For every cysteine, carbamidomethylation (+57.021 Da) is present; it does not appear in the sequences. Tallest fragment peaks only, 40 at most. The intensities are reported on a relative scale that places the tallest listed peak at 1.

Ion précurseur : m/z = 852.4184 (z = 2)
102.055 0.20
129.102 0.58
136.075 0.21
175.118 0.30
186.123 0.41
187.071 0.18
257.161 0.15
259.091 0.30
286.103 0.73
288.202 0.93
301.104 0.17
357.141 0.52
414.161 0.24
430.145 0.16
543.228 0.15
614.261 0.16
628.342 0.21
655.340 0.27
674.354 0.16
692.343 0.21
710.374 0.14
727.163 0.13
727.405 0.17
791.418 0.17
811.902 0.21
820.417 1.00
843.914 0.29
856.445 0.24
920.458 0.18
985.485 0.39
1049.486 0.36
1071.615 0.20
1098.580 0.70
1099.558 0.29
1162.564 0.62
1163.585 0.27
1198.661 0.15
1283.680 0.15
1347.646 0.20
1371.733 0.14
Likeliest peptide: [+27.9949]-AGEAGKLEEVM[+15.9949]QELR, 90%
Calculated mass: 1702.8196 Da | Error: +1.6 ppm | From protein: Coronin-1B (CORO1B, Q9BR76) | Location: 447-461 | Protein's organism: Homo sapiens | Observed mass: 1702.822 Da
Ions assigned:
102.055 immonium E
175.118 y1
186.123 internal GK
187.071 internal GE
257.161 internal AGK
259.091 internal EE
286.103 b3
288.202 y2
357.141 b4
414.161 b5
628.342 y5-CH4SO
655.340 b7
674.354 y11++
692.343 y5
727.405 y6-CH4SO
791.418 y6
820.417 p-CH4SO++
843.914 p-NH3++
920.458 y7
1049.486 y8
1098.580 y9-CH4SO
1162.564 y9

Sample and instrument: Biological source: Homo sapiens. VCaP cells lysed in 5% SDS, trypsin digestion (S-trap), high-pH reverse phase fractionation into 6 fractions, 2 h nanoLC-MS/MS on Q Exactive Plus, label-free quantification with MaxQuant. The sample: strain: VCaP; material: prostate cancer cell line. Proteins were cut into peptides with trypsin. Acquisition: HCD on Q Exactive Plus.